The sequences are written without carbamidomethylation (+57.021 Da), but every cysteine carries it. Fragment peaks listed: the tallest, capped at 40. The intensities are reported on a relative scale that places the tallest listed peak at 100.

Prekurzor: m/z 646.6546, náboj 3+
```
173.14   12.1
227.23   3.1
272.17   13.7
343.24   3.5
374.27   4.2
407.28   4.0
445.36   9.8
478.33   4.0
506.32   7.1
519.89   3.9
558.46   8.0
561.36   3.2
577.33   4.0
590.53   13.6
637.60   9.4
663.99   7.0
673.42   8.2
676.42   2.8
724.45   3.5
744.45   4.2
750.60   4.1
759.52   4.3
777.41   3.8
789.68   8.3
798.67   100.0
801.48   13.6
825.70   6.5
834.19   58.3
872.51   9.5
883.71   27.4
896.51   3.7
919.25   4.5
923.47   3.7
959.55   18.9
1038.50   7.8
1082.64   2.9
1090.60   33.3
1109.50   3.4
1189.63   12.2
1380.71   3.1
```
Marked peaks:
  173.14 b2
  272.17 b3
  343.24 b4
  374.27 y4
  445.36 y5
  558.46 y6
  663.99 y14^2
  673.42 y7
  744.45 y8
  789.68 y17-18^2
  798.67 y17^2
  801.48 y9
  834.19 y18^2
  872.51 y10
  883.71 y19^2
  919.25 y20^2
  959.55 y11
  1090.60 y12
  1189.63 y13
  1380.71 b15
Possible identities: {"TAVAPGDHVMSAGADIAAGAR": "99%"}
Mods: none
Molecular formula: C80H132N26O28S
Calculated monoisotopic mass: 1936.9425 Da
Mass error: -0.3 ppm
Backbone bonds with an ion: 15 of 20
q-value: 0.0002
Order not shown by the fragments: P5-D7, A18-R21

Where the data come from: Experimental condition: run type: fraction series; organism: Candidatus Nanohaloarchaeum antarcticus with Halorubrum lacusprofundi (enrichment co-culture); material: cells (whole cell protein extract); extract: SDS-PAGE gel slice, in-gel trypsin digest; fraction: gel slice 95-175 kDa. Proteolytic enzyme: trypsin. Mass spectrometer used: Orbitrap Fusion Lumos. Fragment masses are of low resolution, good to about 0.5 m/z.